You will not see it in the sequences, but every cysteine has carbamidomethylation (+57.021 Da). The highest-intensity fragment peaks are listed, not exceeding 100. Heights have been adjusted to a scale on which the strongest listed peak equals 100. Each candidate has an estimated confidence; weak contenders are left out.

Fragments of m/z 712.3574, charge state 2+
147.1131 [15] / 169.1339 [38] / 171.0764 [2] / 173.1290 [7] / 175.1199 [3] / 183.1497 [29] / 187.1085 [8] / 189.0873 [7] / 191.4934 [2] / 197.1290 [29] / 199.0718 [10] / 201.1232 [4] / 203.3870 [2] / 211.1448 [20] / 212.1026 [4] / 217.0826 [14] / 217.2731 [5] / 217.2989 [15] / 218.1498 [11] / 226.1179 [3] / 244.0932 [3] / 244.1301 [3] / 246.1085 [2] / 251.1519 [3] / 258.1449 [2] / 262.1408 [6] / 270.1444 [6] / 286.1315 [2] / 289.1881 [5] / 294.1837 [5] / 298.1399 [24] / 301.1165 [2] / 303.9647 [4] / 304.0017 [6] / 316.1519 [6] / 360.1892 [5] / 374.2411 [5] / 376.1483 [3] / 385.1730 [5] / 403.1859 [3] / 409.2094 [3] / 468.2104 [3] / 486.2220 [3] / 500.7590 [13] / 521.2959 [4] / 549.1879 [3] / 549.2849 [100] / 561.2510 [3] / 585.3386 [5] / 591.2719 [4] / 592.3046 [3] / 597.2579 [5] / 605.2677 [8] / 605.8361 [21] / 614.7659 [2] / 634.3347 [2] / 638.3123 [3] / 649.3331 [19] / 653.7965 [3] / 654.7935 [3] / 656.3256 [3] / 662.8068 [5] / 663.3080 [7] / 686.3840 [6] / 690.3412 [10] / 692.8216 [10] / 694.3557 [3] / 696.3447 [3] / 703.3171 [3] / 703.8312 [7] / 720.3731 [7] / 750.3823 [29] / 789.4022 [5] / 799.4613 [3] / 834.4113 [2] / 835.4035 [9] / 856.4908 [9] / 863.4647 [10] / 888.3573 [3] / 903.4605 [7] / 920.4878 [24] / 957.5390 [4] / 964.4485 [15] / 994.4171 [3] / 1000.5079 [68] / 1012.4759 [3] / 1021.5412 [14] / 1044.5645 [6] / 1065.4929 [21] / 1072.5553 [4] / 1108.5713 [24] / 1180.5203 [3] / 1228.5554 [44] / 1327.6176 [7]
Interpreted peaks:
m/z 147.1131: y1
m/z 189.0873: a2
m/z 199.0718: b2-H2O
m/z 201.1232: y2-NH3
m/z 217.0826: b2
m/z 218.1498: y2
m/z 246.1085: internal-STG
m/z 298.1399: b3-H2O
m/z 316.1519: b3
m/z 374.2411: y4
m/z 385.1730: b4-H2O
m/z 403.1859: b4
m/z 486.2220: b5-H2O
m/z 561.2510: b6
m/z 585.3386: y7-CH4SO
m/z 592.3046: y6
m/z 649.3331: y7
m/z 656.3256: b7-H2O
m/z 686.3840: y8-CH4SO
m/z 750.3823: y8
m/z 856.4908: y10-CH4SO
m/z 863.4647: y9
m/z 903.4605: y10-NH3
m/z 920.4878: y10
m/z 957.5390: y11-CH4SO
m/z 1021.5412: y11
m/z 1044.5645: y12-CH4SO
m/z 1108.5713: y12
Proposed peptide: DTVSTGLTGAM(ox)GVAK (confident)
Modifications: oxidation on M11; Theoretical neutral mass: 1422.7024 Da; Precursor error: -1.5 ppm; Share of listed intensity explained: 30%; Backbone bonds with an ion: 11 of 14; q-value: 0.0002; From protein: Perilipin-4 (PLIN4, A0A3Q1LS93)

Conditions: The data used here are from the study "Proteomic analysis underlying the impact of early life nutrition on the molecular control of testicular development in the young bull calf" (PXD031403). The sample under study is from Bos taurus. The sample: material: testes parenchyma. Proteolysis: trypsin. Spectra were recorded on Q Exactive using HCD fragmentation.